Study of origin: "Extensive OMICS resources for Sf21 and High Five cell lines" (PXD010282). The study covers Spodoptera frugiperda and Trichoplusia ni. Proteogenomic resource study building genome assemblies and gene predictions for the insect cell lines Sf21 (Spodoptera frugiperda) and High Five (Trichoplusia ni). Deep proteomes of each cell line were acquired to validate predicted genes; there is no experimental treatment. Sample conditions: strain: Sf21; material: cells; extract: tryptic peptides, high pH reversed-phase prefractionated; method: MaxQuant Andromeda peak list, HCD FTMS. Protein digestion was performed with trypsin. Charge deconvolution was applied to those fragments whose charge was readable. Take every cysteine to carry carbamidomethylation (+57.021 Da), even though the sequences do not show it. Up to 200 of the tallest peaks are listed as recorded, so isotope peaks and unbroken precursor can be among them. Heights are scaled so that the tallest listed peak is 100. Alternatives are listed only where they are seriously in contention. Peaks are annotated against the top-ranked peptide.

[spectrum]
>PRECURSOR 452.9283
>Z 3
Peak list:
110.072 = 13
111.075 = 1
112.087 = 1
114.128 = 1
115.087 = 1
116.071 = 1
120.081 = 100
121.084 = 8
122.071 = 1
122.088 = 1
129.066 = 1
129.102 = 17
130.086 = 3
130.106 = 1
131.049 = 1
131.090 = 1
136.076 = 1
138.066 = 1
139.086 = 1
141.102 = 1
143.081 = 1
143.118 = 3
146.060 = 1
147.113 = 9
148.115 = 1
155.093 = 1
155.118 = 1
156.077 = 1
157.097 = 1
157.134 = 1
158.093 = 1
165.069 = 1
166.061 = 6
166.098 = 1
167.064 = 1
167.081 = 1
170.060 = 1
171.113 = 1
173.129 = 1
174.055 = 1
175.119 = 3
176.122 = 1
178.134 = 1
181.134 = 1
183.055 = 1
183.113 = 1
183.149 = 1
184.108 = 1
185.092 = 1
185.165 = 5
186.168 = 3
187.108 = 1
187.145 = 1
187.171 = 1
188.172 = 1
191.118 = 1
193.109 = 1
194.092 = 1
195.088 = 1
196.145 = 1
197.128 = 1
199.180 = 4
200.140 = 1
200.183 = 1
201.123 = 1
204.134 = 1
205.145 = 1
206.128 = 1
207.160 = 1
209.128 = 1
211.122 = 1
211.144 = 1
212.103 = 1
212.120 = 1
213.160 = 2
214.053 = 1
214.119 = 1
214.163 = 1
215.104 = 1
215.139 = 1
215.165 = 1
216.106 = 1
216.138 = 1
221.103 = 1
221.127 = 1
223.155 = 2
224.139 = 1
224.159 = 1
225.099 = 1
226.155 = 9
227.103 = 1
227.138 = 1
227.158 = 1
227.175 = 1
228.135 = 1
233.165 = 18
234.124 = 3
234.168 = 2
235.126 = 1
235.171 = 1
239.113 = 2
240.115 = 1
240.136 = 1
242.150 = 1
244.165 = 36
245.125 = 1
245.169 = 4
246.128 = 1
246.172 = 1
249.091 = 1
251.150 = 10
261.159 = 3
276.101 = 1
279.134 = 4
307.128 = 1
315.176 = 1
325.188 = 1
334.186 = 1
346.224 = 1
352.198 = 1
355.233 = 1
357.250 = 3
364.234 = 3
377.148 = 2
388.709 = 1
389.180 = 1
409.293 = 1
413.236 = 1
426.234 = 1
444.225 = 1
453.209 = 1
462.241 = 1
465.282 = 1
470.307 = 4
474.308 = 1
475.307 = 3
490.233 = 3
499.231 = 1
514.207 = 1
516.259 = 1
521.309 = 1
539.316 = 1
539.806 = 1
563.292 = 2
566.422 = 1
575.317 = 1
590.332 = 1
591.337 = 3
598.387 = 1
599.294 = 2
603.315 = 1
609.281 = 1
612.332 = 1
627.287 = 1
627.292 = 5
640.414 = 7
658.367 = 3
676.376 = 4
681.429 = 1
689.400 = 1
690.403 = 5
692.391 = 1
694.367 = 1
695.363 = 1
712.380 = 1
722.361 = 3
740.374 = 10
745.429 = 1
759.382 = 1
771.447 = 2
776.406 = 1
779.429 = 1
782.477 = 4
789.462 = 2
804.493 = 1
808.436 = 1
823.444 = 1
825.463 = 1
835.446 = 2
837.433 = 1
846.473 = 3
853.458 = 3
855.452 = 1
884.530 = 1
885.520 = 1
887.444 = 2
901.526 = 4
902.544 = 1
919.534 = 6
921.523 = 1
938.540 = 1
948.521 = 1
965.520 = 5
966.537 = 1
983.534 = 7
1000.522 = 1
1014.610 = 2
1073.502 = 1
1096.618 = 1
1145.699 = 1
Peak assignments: 147.113 y1 | 244.165 y2 | 357.250 y3 | 598.387 y5 | 745.429 y6 | 846.473 y7 | 983.534 y8 | 1096.618 y9 | 261.159 b2 | 759.382 b6 | 887.444 b7 | 444.225 b7++ | 1000.522 b8 | 129.102 y1-H2O | 130.086 y1-NH3 | 226.155 y2-H2O | 227.138 y2-NH3 | 681.429 y6-CH4SO | 782.477 y7-CH4SO | 919.534 y8-CH4SO | 965.520 y8-H2O | 539.806 y9-H2O++ | 1145.699 y10-CH4SO | 823.444 b7-CH4SO | 233.165 a2 | 183.149 int. LP-CO | 199.180 int. LI-CO | 211.144 int. LP | 221.103 int. HT-H2O | 223.155 int. IH-CO | 227.175 int. LI | 239.113 int. HT | 242.150 int. QL | 249.091 int. TM(+15.99) | 251.150 int. IH | 276.101 int. M(+15.99)Q | 334.186 int. IHT-H2O | 352.198 int. IHT | 355.233 int. QLL | 364.234 int. LIH | 377.148 int. TM(+15.99)Q | 465.282 int. LIHT | 490.233 int. TM(+15.99)QL | 499.231 int. IHTM(+15.99) | 514.207 int. HTM(+15.99)Q | 110.072 imm(H) | 120.081 imm(F) | 111.075 imm(H) M+1 | 121.084 imm(F) M+1 | 122.088 imm(F) M+2 | 130.106 y1-H2O M+1 | 131.090 y1-NH3 M+1 | 148.115 y1 M+1 | 200.183 int. LI-CO M+1 | 224.159 int. IH-CO M+1 | 227.158 y2-H2O M+1 | 234.168 a2 M+1 | 235.171 a2 M+2 | 240.115 int. HT M+1 | 245.169 y2 M+1 | 246.172 y2 M+2
Rank 1: FLIHTM(+15.99)QLLPK
Est. probability: 99%
Monoisotopic mass: 1355.7635 Da | Share of listed intensity explained: 67% | Neutral mass: 1355.763 Da